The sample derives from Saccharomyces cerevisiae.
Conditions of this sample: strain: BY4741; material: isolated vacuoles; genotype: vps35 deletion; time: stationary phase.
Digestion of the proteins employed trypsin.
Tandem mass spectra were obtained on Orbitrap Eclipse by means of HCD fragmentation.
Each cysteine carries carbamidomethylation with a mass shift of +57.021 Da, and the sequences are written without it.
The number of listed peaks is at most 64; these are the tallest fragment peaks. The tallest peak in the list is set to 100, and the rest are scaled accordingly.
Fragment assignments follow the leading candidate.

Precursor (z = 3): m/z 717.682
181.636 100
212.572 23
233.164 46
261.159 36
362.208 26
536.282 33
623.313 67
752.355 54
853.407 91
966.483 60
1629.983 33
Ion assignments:
853.407 y7
623.313 y5
966.483 y8
752.355 y6
233.164 a2
261.159 b2
536.282 y4
362.208 b3
Peptide: FLTPENANNPSITESPYTR, good, 90%
Calculated monoisotopic mass: 2150.0280 Da
Matched intensity: 72%
Backbone bonds with an ion: 7 of 18
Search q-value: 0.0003
Protein: Triacylglycerol lipase 3 (TGL3, P40308)
Protein positions: 399-417
Organism: Saccharomyces cerevisiae
Order not fixed by the main ion series: F1-L2, P4-S11, P16-R19